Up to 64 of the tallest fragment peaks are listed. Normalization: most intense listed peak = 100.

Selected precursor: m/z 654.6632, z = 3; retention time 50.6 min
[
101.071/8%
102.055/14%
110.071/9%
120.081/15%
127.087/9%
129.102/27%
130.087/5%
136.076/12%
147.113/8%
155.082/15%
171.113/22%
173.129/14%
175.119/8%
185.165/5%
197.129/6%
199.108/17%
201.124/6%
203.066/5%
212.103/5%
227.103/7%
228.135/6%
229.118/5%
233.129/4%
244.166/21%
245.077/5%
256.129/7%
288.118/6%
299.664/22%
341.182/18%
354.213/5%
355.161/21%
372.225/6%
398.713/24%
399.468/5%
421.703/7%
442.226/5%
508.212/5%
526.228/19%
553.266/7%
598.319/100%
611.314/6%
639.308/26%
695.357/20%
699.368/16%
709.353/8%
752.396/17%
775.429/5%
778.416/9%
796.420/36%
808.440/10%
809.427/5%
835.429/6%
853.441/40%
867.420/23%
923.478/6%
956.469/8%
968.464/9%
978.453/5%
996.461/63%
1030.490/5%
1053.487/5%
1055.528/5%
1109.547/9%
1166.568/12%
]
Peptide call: DSVSHIIDELGPTPEQPK [confident, 99%]
Modified residues: none; Elemental formula: C85H136N22O31; Mass error: -3.3 ppm; Share of listed intensity explained: 79%; Cleavages seen: 13 of 17; Protein match: Mce-family protein Mce1D (mce1D, O07416); Protein positions: 150-167; Taxon: Mycobacterium tuberculosis; Neutral mass: 1960.968 Da; Stretches of unproven order: D1-S2, V3-H5, P14-E15
Ion assignments: immonium Q = 101.071; immonium E = 102.055; immonium H = 110.071; int GP-CO = 127.087; y1-H2O = 129.102; y1-NH3 = 130.087; y1 = 147.113; int GP = 155.082; int LG = 171.113; int PT = 199.108; int ID-CO = 201.124; b2 = 203.066; int PE = 227.103; int ID = 229.118; y2 = 244.166; int DE = 245.077; int GPT = 256.129; y5(2+) = 299.664; y6-H2O(2+) = 341.182; y3-H2O = 354.213; int PEQ = 355.161; y3 = 372.225; y7(2+) = 398.713; b5-H2O = 508.212; b5 = 526.228; y5 = 598.319; a6 = 611.314; b6 = 639.308; y6 = 699.368; b7 = 752.396; y7-H2O = 778.416; y7 = 796.420; y8-H2O = 835.429; y8 = 853.441; b8 = 867.420; a9 = 968.464; b9-H2O = 978.453; b9 = 996.461; b10 = 1109.547; b11 = 1166.568

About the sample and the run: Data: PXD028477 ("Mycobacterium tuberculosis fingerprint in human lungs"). The study's record names Homo sapiens and Mycobacterium tuberculosis H37Rv. Sample details: material: exhaled breath condensate; extract: total protein, trypsin digest. Protein digestion was performed with trypsin. MS instrument: Q Exactive HF-X.